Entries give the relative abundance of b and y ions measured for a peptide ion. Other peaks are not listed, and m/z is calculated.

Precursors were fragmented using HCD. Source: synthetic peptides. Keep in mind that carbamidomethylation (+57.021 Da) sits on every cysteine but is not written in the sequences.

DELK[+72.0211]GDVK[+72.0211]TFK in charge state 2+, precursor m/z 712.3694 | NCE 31
    [147.113, 29] <y1>
    [245.077, 76] <b2>
    [294.181, 9] <y2>
    [358.161, 15] <b3>
    [395.229, 19] <y3>
    [533.793, 16] <y8^2>
    [558.277, 5] <b4>
    [565.782, 1] <b9^2>
    [590.335, 8] <y9^2>
    [595.345, 15] <y4>
    [615.298, 1] <b5>
    [639.317, 1] <b10^2>
    [694.413, 14] <y5>
    [809.440, 9] <y6>
    [829.394, 1] <b7>
    [866.462, 100] <y7>
    [1066.578, 30] <y8>
    [1179.662, 9] <y9>
    [1277.626, 1] <b10>

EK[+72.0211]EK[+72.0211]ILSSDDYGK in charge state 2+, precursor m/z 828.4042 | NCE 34
    [147.113, 22] <y1>
    [204.134, 19] <y2>
    [330.166, 59] <b2>
    [367.198, 40] <y3>
    [443.250, 13] <b6^2>
    [459.209, 17] <b3>
    [482.225, 24] <y4>
    [530.282, 9] <b8^2>
    [597.251, 9] <y5>
    [684.284, 21] <y6>
    [771.316, 77] <y7>
    [884.400, 100] <y8>
    [997.484, 45] <y9>
    [1197.600, 19] <y10>
    [1326.642, 15] <y11>

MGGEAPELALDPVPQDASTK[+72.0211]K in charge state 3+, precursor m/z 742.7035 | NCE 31
    [147.113, 24] <y1>
    [189.069, 1] <b2>
    [246.091, 11] <b3>
    [268.158, 4] <y4^2>
    [347.229, 8] <y2>
    [361.190, 1] <y6^2>
    [375.133, 5] <b4>
    [446.170, 12] <b5>
    [448.277, 10] <y3>
    [473.746, 96] <y8^2>
    [535.309, 16] <y4>
    [571.806, 8] <y10^2>
    [606.346, 5] <y5>
    [629.320, 18] <y11^2>
    [672.266, 5] <b7>
    [721.373, 24] <y6>
    [721.380, 24] <y13^2>
    [777.922, 7] <y14^2>
    [785.350, 22] <b8>
    [849.431, 20] <y7>
    [856.387, 13] <b9>
    [946.484, 100] <y8>
    [969.471, 8] <b10>
    [1084.498, 31] <b11>
    [1142.605, 7] <y10>
    [1181.551, 1] <b12>
    [1257.632, 4] <y11>

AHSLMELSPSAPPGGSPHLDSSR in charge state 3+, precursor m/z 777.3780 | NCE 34
    [175.119, 11] <y1>
    [209.103, 17] <b2>
    [262.151, 1] <y2>
    [296.135, 12] <b3>
    [349.183, 14] <y3>
    [406.206, 3] <y7^2>
    [409.219, 7] <b4>
    [464.210, 5] <y4>
    [506.744, 5] <y10^2>
    [540.260, 7] <b5>
    [555.270, 34] <y11^2>
    [577.294, 4] <y5>
    [603.797, 100] <y12^2>
    [669.302, 17] <b6>
    [714.353, 4] <y6>
    [731.358, 2] <y15^2>
    [782.387, 14] <b7>
    [811.406, 15] <y7>
    [869.419, 21] <b8>
    [898.438, 4] <y8>
    [955.459, 4] <y9>
    [1012.481, 16] <y10>
    [1053.503, 5] <b10>
    [1109.533, 56] <y11>
    [1124.541, 9] <b11>
    [1206.586, 42] <y12>
    [1221.593, 14] <b12>
    [1277.623, 4] <y13>
    [1364.655, 4] <y14>
    [1461.708, 5] <y15>

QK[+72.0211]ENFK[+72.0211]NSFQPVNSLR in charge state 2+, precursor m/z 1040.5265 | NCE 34
    [175.119, 34] <y1>
    [288.203, 6] <y2>
    [329.182, 22] <b2>
    [375.235, 11] <y3>
    [458.225, 7] <b3>
    [489.278, 15] <y4>
    [685.399, 100] <y6>
    [813.458, 22] <y7>
    [960.526, 19] <y8>
    [1047.558, 30] <y9>
    [1161.601, 63] <y10>
    [1361.717, 37] <y11>
    [1508.786, 13] <y12>
    [1622.828, 18] <y13>
    [1751.871, 11] <y14>

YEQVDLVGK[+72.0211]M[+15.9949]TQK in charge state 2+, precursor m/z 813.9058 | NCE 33
    [147.113, 18] <y1>
    [275.171, 9] <y2>
    [293.113, 66] <b2>
    [376.219, 23] <y3>
    [421.172, 76] <b3>
    [520.240, 17] <b4>
    [523.254, 25] <y4>
    [635.267, 12] <b5>
    [723.371, 12] <y5>
    [748.351, 8] <b6>
    [780.392, 100] <y6>
    [879.460, 49] <y7>
    [992.544, 27] <y8>
    [1107.571, 66] <y9>
    [1206.640, 23] <y10>
    [1334.698, 5] <y11>

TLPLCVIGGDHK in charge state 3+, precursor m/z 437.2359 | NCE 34
    [147.113, 36] <y1>
    [215.139, 33] <b2>
    [284.172, 93] <y2>
    [456.220, 20] <y4>
    [513.242, 100] <y5>
    [548.284, 17] <y10^2>
    [626.326, 73] <y6>
    [725.394, 33] <y7>
    [885.425, 83] <y8>
    [998.509, 23] <y9>

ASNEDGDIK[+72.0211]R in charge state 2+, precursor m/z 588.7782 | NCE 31
    [159.076, 15] <b2>
    [175.119, 100] <y1>
    [273.119, 6] <b3>
    [330.687, 1] <y5^2>
    [375.235, 11] <y2>
    [402.162, 3] <b4>
    [488.319, 6] <y3>
    [509.744, 1] <y8^2>
    [603.346, 6] <y4>
    [660.367, 16] <y5>
    [775.394, 17] <y6>
    [904.437, 20] <y7>
    [1018.480, 3] <y8>
    [1105.512, 1] <y9>

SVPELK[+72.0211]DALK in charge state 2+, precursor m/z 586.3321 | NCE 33
    [147.113, 18] <y1>
    [187.108, 9] <b2>
    [260.197, 17] <y2>
    [331.234, 10] <y3>
    [380.234, 1] <y6^2>
    [446.261, 7] <y4>
    [493.282, 100] <y8^2>
    [646.377, 12] <y5>
    [759.461, 35] <y6>
    [888.504, 29] <y7>
    [985.556, 42] <y8>

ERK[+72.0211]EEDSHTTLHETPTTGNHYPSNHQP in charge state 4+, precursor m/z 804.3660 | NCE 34
    [116.071, 13] <y1>
    [381.188, 13] <y3>
    [592.763, 35] <b9^2>
    [643.286, 25] <b10^2>
    [679.316, 39] <y6>
    [744.352, 19] <b5>
    [768.358, 61] <b12^2>
    [775.853, 38] <y14^2>
    [786.028, 41] <y21^3>
    [791.695, 56] <b20^3>
    [832.879, 50] <b13^2>
    [842.379, 27] <y7>
    [859.379, 100] <b6>
    [883.403, 32] <b14^2>
    [945.425, 46] <b24^3>
    [946.411, 42] <b7>
    [965.446, 31] <y17^2>
    [982.453, 29] <b16^2>
    [1118.509, 96] <b19^2>
    [1187.039, 31] <b20^2>
    [1268.570, 25] <b21^2>
    [1398.650, 35] <b11>

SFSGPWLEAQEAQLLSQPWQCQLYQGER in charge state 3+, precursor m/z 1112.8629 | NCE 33
    [175.119, 33] <y1>
    [181.095, 3] <y3^2>
    [235.108, 11] <b2>
    [304.162, 4] <y2>
    [322.140, 5] <b3>
    [361.183, 30] <y3>
    [379.161, 3] <b4>
    [383.198, 2] <y6^2>
    [489.242, 22] <y4>
    [652.305, 35] <y5>
    [662.293, 7] <b6>
    [732.838, 23] <y11^2>
    [765.389, 17] <y6>
    [775.377, 12] <b7>
    [893.448, 15] <y7>
    [904.420, 8] <b8>
    [975.457, 6] <b9>
    [1053.478, 40] <y8>
    [1103.516, 6] <b10>
    [1181.537, 30] <y9>
    [1232.558, 9] <b11>
    [1303.595, 6] <b12>
    [1367.616, 11] <y10>
    [1431.654, 8] <b13>
    [1464.669, 100] <y11>
    [1544.738, 3] <b14>
    [1592.727, 5] <y12>
    [1679.760, 14] <y13>

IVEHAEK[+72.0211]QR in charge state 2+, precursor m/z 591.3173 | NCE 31
    [175.119, 40] <y1>
    [213.160, 56] <b2>
    [303.178, 12] <y2>
    [420.720, 86] <y6^2>
    [440.232, 3] <b7^2>
    [479.261, 29] <b4>
    [485.241, 60] <y7^2>
    [503.294, 17] <y3>
    [534.775, 54] <y8^2>
    [550.298, 9] <b5>
    [632.336, 22] <y4>
    [703.373, 100] <y5>
    [840.432, 29] <y6>
    [879.457, 4] <b7>
    [969.475, 96] <y7>
    [1068.543, 5] <y8>